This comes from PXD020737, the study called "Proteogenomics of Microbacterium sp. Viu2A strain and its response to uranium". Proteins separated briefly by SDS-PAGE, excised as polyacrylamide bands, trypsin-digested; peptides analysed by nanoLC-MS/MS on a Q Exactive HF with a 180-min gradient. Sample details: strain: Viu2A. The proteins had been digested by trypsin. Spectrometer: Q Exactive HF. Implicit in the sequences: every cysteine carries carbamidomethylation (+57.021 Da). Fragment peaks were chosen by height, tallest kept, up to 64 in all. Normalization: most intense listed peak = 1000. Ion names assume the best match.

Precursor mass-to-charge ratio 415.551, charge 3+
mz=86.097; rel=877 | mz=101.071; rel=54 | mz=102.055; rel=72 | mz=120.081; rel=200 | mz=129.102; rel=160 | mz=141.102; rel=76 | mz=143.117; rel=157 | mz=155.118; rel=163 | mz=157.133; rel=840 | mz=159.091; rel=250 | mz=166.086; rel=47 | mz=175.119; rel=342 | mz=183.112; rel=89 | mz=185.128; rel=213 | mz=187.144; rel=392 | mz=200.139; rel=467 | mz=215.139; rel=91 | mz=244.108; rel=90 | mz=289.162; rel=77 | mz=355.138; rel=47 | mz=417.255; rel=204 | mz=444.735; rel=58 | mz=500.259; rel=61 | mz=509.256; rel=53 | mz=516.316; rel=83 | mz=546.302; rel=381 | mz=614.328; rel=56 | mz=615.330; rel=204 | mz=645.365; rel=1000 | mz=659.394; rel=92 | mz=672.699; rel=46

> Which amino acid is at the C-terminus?
R (arginine).

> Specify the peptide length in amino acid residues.
Residue count: 10.

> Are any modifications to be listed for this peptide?
No modifications to list.

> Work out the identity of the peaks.
y5 645.365
immonium L/I 86.097
a2 200.139
y4 546.302
y1 175.119
immonium W 159.091
y3 417.255
int GW 244.108
y2 289.162
immonium E 102.055
y8-H2O²⁺ 500.259
y7²⁺ 444.735
y8²⁺ 509.256

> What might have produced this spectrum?
NIEGWVEKNR
Certainty: very high

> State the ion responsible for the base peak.
m/z 645.365: y5, the last 5 residues (VEKNR), charge 1+.

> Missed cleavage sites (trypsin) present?
Missed cleavages: 1; C-terminal to K8.

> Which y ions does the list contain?
y1, y2, y3, y4, y5, y7 and y8.